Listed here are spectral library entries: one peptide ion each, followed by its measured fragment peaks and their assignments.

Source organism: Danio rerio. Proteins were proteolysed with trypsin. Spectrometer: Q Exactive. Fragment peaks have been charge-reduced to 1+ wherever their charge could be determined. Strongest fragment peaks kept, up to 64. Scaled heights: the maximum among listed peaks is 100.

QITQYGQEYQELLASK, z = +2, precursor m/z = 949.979
* 101.071 [30] a1
* 110.072 [6]
* 119.082 [18]
* 120.081 [7]
* 129.066 [26]
* 129.102 [21] y1-H2O
* 130.086 [12] y1-NH3
* 136.076 [32] imm(Y)
* 147.113 [24] y1
* 169.134 [7]
* 175.119 [10]
* 186.087 [6] GQ internal
* 196.144 [18]
* 197.128 [45]
* 212.102 [19] TQ-H2O internal
* 214.155 [100] a2
* 216.134 [9] y2-H2O
* 224.140 [12] b2-H2O
* 225.123 [12] b2-NH3
* 230.113 [68] TQ internal
* 234.144 [44] y2
* 242.150 [36] b2
* 258.108 [12] QE internal
* 266.149 [15]
* 279.134 [46]
* 292.128 [12] QY internal
* 305.182 [62] y3
* 308.161 [13]
* 325.186 [29] b3-H2O
* 326.170 [35] b3-NH3
* 343.197 [20] b3
* 349.151 [6] QYG internal
* 353.181 [6] QEL-H2O internal
* 365.218 [9]
* 371.192 [6] QEL internal
* 393.177 [6] TQY internal
* 418.266 [35] y4
* 421.171 [11] QEY internal
* 436.221 [14]
* 453.245 [15] b4-H2O
* 454.229 [21] b4-NH3
* 471.254 [9] b4
* 531.351 [18] y5
* 616.305 [7] b5-H2O
* 617.294 [24] b5-NH3
* 643.345 [7]
* 660.388 [15] y6
* 678.318 [8]
* 751.440 [12]
* 788.446 [12] y7
* 932.447 [6]
* 1080.556 [15] y9
* 1081.574 [12]
* 1208.611 [10] y10
* 1254.651 [16]
* 1256.642 [12]
* 1265.635 [84] y11
* 1267.623 [13]
* 1428.699 [59] y12
* 1430.689 [12]
* 1557.742 [6]
* 1619.823 [9]
* 1657.768 [20]
* 1880.941 [65]
ID confidence: 0.99

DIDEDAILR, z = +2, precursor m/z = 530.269
* 101.071 [7]
* 102.055 [8] imm(E)
* 102.128 [7]
* 110.072 [17]
* 120.081 [25]
* 127.087 [5]
* 129.066 [4]
* 129.102 [26]
* 130.066 [6]
* 130.086 [10]
* 136.076 [87]
* 141.102 [7]
* 143.118 [3]
* 147.113 [15]
* 149.071 [4]
* 155.081 [6]
* 155.118 [4]
* 156.102 [5]
* 157.097 [7]
* 157.134 [5]
* 159.077 [4]
* 159.092 [12]
* 167.093 [3]
* 173.128 [11]
* 175.119 [23] y1
* 183.113 [8]
* 183.150 [5]
* 185.165 [6]
* 187.071 [3]
* 187.144 [4]
* 195.088 [6]
* 197.128 [4]
* 199.181 [5]
* 200.139 [17]
* 201.123 [100] a2
* 215.139 [4]
* 228.134 [7]
* 229.117 [13] b2
* 239.114 [9]
* 244.165 [3]
* 245.076 [4]
* 249.159 [6]
* 258.145 [3]
* 284.056 [5]
* 288.203 [4] y2
* 299.139 [30]
* 327.133 [7]
* 417.245 [8]
* 472.323 [12] y4
* 579.333 [5]
* 587.349 [10] y5
* 619.303 [22]
* 638.231 [6]
* 639.263 [3]
* 658.388 [5]
* 674.373 [3]
* 699.341 [4]
* 710.215 [10]
* 716.393 [13] y6
* 732.390 [30]
* 784.462 [4]
* 831.421 [60] y7
* 872.507 [4]
* 895.452 [8]
ID confidence: 0.99

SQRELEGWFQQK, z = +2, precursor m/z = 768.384
* 101.071 [7] imm(Q)
* 102.055 [2] imm(E)
* 105.066 [1]
* 110.072 [2]
* 120.081 [15] imm(F)
* 129.066 [2]
* 129.102 [13] y1-H2O
* 130.065 [2]
* 130.086 [7] y1-NH3
* 136.076 [4]
* 147.113 [12] y1
* 159.091 [4] imm(W)
* 183.149 [2]
* 197.128 [1]
* 199.180 [1]
* 211.144 [1]
* 216.097 [2] b2
* 218.151 [1]
* 239.151 [3]
* 240.098 [2]
* 240.134 [2]
* 257.125 [2]
* 257.161 [6] y2-H2O
* 258.144 [11] y2-NH3
* 275.171 [6] y2
* 276.133 [4]
* 284.058 [1]
* 368.193 [2]
* 369.178 [2]
* 372.199 [2] b3
* 385.219 [4] y3-H2O
* 386.202 [5] y3-NH3
* 387.164 [1]
* 403.232 [2] y3
* 404.192 [1] FQQ internal
* 501.239 [2] b4
* 518.277 [1]
* 530.234 [1]
* 550.297 [5] y4
* 553.275 [2]
* 614.322 [2] b5
* 631.303 [2] b10^2+
* 647.326 [1]
* 743.365 [10] b6
* 761.394 [1]
* 776.378 [1] y6-NH3
* 793.396 [3] y6
* 800.387 [7] b7
* 958.477 [10] a8
* 959.469 [3]
* 986.467 [20] b8
* 1004.477 [1]
* 1079.475 [1]
* 1089.533 [1]
* 1105.536 [9] a9
* 1133.534 [15] b9
* 1150.573 [1]
* 1233.596 [4] a10
* 1234.583 [3]
* 1261.595 [14] b10
* 1269.664 [2]
* 1389.639 [5] b11
* 1518.737 [15]
* 1535.759 [100] precursor
ID confidence: 0.99

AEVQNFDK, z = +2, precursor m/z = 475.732
* 101.071 [14] imm(Q)
* 102.056 [28] imm(E)
* 102.792 [3]
* 113.071 [5]
* 120.081 [9] imm(F)
* 127.086 [4]
* 129.102 [19] y1-H2O
* 130.086 [12] y1-NH3
* 132.995 [3]
* 136.076 [11]
* 141.066 [5]
* 143.118 [4]
* 147.113 [27] y1
* 155.081 [30]
* 155.118 [4]
* 157.133 [9]
* 159.075 [6]
* 173.092 [100] a2
* 173.128 [10]
* 175.118 [6]
* 183.113 [12]
* 185.130 [5]
* 201.087 [75] b2
* 201.123 [10]
* 211.108 [11]
* 212.140 [8]
* 225.099 [5]
* 228.134 [15] VQ internal
* 240.133 [11]
* 242.148 [3]
* 262.116 [7]
* 262.140 [15] y2
* 263.103 [4] FD internal
* 288.203 [9]
* 342.177 [9] VQN internal
* 375.694 [4] y6^2+
* 383.708 [10]
* 409.205 [18] y3
* 414.194 [4]
* 444.235 [4]
* 523.248 [26] y4
* 545.303 [28]
* 603.923 [4]
* 628.336 [21]
* 633.297 [7] y5-H2O
* 634.281 [33] y5-NH3
* 651.306 [17] y5
* 692.336 [14]
* 727.404 [4]
* 750.378 [78] y6
* 752.958 [4]
* 766.402 [14]
ID confidence: 0.99

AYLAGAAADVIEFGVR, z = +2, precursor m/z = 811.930
* 101.071 [6] AG-CO internal
* 102.055 [5] imm(E)
* 110.072 [5]
* 120.081 [17] imm(F)
* 129.065 [4] AG internal
* 129.102 [8]
* 130.086 [5]
* 136.076 [44] imm(Y)
* 147.113 [12]
* 155.081 [5]
* 157.134 [6] LA-CO internal
* 159.091 [20]
* 170.060 [6]
* 173.128 [4]
* 175.119 [14] y1
* 185.128 [7] LA internal
* 197.129 [5]
* 200.103 [10] AGA internal
* 204.114 [6]
* 207.113 [60] a2
* 211.145 [5]
* 226.120 [5]
* 235.108 [97] b2
* 242.150 [6] LAG internal
* 249.158 [4]
* 271.140 [9] AGAA internal
* 283.144 [4]
* 285.192 [6]
* 298.117 [6]
* 303.170 [8]
* 306.144 [5]
* 313.184 [6] LAGA internal
* 315.146 [15]
* 331.209 [5] y3
* 339.204 [5]
* 348.192 [49] b3
* 357.248 [4]
* 363.164 [4]
* 374.207 [5]
* 384.225 [5]
* 406.211 [5]
* 431.227 [6]
* 434.207 [4]
* 445.246 [4]
* 448.254 [7] a5
* 476.249 [9] b5
* 478.209 [6]
* 478.275 [24] y4
* 505.242 [6]
* 519.293 [5] a6
* 547.285 [10] b6
* 591.318 [5]
* 607.318 [7] y5
* 720.406 [20] y6
* 819.474 [39] y7
* 934.495 [47] y8
* 1005.531 [68] y9
* 1076.573 [61] y10
* 1078.570 [6]
* 1147.617 [26] y11
* 1196.667 [5]
* 1204.631 [100] y12
* 1245.695 [4]
* 1275.668 [71] y13
ID confidence: 0.99